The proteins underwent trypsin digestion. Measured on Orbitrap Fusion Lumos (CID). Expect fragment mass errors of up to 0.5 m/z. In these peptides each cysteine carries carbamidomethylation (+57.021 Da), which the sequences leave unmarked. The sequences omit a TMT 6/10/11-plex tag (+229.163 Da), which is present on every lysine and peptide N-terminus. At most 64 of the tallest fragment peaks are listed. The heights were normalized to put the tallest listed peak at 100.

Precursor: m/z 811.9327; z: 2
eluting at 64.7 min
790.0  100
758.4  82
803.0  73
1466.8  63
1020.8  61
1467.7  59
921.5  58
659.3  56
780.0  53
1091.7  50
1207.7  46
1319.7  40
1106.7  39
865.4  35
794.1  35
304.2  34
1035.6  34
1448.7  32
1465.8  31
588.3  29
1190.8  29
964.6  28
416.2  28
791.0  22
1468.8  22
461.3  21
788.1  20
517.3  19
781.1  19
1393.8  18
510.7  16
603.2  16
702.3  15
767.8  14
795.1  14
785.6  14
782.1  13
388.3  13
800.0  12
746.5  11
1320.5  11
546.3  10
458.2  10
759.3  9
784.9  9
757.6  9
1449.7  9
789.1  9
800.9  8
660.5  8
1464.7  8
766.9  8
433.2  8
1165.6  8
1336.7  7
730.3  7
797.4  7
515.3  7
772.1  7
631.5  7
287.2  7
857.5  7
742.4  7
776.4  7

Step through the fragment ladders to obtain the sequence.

For precursor m/z 811.9327 and charge 2+: neutral mass 1621.851 Da.

Here is the y series, read from the C-terminus and starting from water plus a proton (19.018):
y2 304.2: +285.2 = a mass that would fit E + R, or V + W
y3 433.2: +129.0 = E
y5 603.2: +170.0 = a mass that would fit A + V, or G + L/I
y6 702.3: +99.1 = V
y7 865.4: +163.1 = Y
y8 964.6: +99.2 = V
y9 1035.6: +71.0 = A
y10 1106.7: +71.1 = A
y11 1207.7: +101.0 = T
y12 1336.7: +129.0 = E
From the last y ion up to MH+: 286.2 = G with the terminal +229.16

Reading from the N-terminal end, the b series starts at a proton (1.007):
b(n) 416.2: +415.2 = a mass that would fit W, or A + D, or E + G, or S + V, after taking off the terminal +229.16
b(n) 517.3: +101.1 = T
b(n) 588.3: +71.0 = A
b(n) 659.3: +71.0 = A
b(n) 758.4: +99.1 = V
b(n) 921.5: +163.1 = Y
b(n) 1091.7: +170.2 = a mass that would fit A + V, or G + L/I
b(n) 1190.8: +99.1 = V
b(n) 1319.7: +128.9 = E
b(n) 1448.7: +129.0 = E
End of the b ladder to MH+ - H2O: 156.1 = R

From b 1091.7, y 603.2 and the neutral mass: 71.0 = A

With a calculated mass of 1621.851 Da, GETAAVYVAVEER is the matched peptide.

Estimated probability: 0.99
Annotation: 304.2 y(2)+ | 388.3 a(2)+ | 416.2 b(2)+ | 433.2 y(3)+ | 515.3 y(4)-NH3+ | 517.3 b(3)+ | 588.3 b(4)+ | 603.2 y(5)+ | 631.5 a(5)+ | 659.3 b(5)+ | 660.5 b(5)+ isotope | 702.3 y(6)+ | 758.4 b(6)+ | 759.3 b(6)+ isotope | 803.0 p-H2O++ | 865.4 y(7)+ | 921.5 b(7)+ | 964.6 y(8)+ | 1035.6 y(9)+ | 1091.7 b(9)+ | 1106.7 y(10)+ | 1190.8 b(10)+ | 1207.7 y(11)+ | 1319.7 b(11)+ | 1320.5 b(11)+ isotope | 1336.7 y(12)+ | 1448.7 b(12)+ | 1449.7 b(12)+ isotope